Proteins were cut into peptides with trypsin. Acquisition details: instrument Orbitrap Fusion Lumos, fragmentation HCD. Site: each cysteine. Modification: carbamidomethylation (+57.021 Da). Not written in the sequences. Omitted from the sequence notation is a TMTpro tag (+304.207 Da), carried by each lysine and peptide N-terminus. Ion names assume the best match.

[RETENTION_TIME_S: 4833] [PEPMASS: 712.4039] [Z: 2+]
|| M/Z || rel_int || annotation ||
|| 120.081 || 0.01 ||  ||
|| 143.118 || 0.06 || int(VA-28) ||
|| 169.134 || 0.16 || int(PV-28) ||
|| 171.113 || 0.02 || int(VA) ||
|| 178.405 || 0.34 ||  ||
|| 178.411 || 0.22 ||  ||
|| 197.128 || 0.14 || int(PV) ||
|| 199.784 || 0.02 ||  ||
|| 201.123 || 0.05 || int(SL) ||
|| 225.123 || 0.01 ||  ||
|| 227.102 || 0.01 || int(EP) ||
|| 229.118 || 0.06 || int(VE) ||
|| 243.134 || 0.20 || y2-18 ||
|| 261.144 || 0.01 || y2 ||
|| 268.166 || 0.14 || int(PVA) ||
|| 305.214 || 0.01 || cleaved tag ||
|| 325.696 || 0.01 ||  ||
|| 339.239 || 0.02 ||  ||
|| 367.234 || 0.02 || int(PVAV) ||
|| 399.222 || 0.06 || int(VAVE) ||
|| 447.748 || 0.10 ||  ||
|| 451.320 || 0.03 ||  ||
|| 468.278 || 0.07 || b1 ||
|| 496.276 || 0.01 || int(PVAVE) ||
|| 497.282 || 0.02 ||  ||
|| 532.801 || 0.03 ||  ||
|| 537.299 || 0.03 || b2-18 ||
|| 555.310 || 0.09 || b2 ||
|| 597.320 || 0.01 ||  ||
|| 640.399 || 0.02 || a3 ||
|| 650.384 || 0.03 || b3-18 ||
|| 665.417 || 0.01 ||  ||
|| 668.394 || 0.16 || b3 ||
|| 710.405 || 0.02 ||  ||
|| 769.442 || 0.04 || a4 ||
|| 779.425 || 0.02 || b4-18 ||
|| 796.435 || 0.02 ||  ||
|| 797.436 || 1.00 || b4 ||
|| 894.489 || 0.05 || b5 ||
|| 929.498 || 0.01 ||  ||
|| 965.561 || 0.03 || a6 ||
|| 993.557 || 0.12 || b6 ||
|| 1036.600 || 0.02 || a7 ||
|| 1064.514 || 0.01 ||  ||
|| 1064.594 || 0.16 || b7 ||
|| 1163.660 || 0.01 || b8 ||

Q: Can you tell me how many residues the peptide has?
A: Length: 10 residues.

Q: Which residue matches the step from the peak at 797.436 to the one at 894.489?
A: A difference of 97.053 is observed; it matches proline (P), residue mass 97.053.

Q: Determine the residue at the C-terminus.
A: Leucine or isoleucine, i.e. L/I.

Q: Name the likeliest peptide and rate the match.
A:
1. YSLEPVAVEL (99%)